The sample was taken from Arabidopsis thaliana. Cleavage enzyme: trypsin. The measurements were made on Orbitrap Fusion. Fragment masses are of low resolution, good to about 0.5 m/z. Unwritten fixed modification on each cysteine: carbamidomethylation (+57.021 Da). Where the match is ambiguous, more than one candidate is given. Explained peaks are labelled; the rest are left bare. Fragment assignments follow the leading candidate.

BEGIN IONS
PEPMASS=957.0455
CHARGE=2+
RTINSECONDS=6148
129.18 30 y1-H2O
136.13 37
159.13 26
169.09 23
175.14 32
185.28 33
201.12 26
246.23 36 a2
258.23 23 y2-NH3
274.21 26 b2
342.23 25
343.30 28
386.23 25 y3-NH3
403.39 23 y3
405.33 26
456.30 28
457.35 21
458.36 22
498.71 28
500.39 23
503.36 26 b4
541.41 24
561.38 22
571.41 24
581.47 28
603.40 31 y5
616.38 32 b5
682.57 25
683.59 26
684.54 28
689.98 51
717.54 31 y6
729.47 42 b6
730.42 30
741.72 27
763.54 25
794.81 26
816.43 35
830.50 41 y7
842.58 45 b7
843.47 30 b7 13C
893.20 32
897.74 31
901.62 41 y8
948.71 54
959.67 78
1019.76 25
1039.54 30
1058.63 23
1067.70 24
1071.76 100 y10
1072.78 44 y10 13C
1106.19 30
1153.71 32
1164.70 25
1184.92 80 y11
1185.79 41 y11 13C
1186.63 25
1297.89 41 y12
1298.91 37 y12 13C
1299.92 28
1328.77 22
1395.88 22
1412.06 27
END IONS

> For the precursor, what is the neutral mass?
The expression (m/z − 1.00728) × 2 evaluates to 1912.076 Da.

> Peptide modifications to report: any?
No modification to report.

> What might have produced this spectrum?
CITQLLLLGAINSIQQK
Reliability: 99%
Could also be: -

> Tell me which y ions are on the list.
y3, y5, y6, y7, y8, y10, y11 and y12.

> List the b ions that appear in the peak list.
b2, b4, b5, b6 and b7.